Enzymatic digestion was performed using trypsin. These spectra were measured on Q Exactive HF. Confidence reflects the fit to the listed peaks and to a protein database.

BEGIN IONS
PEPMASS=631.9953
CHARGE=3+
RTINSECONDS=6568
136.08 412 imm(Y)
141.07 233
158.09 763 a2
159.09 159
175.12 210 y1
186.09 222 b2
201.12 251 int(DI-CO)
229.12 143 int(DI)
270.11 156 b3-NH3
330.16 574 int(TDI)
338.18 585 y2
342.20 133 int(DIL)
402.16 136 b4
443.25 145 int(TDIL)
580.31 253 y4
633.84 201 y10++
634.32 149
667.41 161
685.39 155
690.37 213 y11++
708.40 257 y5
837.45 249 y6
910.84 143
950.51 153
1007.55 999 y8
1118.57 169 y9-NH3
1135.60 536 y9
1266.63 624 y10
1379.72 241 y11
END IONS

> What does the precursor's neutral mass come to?
Result 1892.964 Da; calc: (m/z − 1.00728) × 3.

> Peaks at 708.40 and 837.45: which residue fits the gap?
The peaks are 129.05 apart, matching glutamate (E) with residue mass 129.04.

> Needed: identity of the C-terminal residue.
Arginine (R).

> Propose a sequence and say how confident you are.
NATDILMQGLEKLEYR (high, 99%)

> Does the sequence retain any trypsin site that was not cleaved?
1 found, after K12.